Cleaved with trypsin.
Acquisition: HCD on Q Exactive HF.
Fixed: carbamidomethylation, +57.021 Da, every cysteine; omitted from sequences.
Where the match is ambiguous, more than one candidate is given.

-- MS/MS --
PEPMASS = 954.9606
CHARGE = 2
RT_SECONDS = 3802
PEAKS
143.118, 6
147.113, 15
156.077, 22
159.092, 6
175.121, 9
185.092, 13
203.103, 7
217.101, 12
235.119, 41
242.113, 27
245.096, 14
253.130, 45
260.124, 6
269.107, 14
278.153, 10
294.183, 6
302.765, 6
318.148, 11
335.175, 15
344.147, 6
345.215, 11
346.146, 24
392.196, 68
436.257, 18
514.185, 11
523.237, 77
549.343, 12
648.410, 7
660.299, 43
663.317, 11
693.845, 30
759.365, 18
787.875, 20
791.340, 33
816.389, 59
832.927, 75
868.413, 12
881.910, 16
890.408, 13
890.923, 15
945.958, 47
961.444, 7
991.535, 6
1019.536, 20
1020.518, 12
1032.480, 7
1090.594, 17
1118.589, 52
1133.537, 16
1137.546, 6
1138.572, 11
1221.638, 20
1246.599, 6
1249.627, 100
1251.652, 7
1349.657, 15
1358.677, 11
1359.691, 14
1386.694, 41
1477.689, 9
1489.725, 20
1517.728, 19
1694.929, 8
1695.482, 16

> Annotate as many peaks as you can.
y1 = 147.11 | internal MH = 269.11 | y2 = 278.15 | y3-NH3 = 318.15 | y3 = 335.18 | b3 = 344.15 | y4 = 392.20 | y5 = 523.24 | y6 = 660.30 | b5 = 663.32 | b12++ = 693.85 | b13++ = 759.37 | b14++ = 787.88 | y7 = 791.34 | b15++ = 816.39 | y15++ = 832.93 | b16++ = 881.91 | y8 = 890.41 | precursor-H2O++ = 945.96 | y9 = 961.44 | y10 = 1032.48 | a10 = 1090.59 | b10 = 1118.59 | y11 = 1133.54 | a11 = 1221.64 | y12 = 1246.60 | b11 = 1249.63 | b12 = 1386.69 | a13 = 1489.73 | b13 = 1517.73

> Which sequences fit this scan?
  EDVYRITAAVMHMGGMK, firm